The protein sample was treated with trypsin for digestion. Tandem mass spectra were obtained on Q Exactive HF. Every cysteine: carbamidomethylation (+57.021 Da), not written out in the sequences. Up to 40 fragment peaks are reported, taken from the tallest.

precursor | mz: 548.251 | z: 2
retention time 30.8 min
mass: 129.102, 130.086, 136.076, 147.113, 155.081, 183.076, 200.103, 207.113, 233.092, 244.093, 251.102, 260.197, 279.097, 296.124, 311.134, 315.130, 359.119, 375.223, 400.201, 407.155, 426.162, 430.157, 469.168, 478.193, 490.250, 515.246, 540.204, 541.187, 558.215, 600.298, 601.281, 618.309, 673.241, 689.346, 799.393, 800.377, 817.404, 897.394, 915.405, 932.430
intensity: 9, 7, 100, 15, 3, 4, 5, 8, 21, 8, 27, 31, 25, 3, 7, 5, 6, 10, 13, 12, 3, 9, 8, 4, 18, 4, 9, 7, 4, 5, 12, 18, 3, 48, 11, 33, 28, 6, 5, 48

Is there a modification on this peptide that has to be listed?
No, none to report.

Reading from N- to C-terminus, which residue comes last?
Lysine, symbol K.

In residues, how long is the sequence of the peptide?
Peptide length = 9 residues.

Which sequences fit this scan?
YDQAQDDIK
Estimated confidence: 99%
Alternatives: none

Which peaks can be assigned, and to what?
y1-H2O 129.10; y1-NH3 130.09; imm Y 136.08; y1 147.11; int QA 200.10; int DQ 244.09; a2 251.10; y2 260.20; b2 279.10; int DQA 315.13; int QDD 359.12; y3 375.22; y7-H2O(2+) 400.20; b3 407.16; int AQDD 430.16; b4 478.19; y4 490.25; y5-H2O 600.30; y5-NH3 601.28; y5 618.31; y6 689.35; y7-H2O 799.39; y7-NH3 800.38; y7 817.40; y8-NH3 915.41; y8 932.43

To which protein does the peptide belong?
Crh-like protein CRH11 (CRH11, Q5AFA2), residues 271 to 279.

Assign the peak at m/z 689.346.
m/z 689.346, ion y6, the last 6 residues (AQDDIK), charge 1+.

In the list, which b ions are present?
b2, b3 and b4.

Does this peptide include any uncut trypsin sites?
No missed cleavages.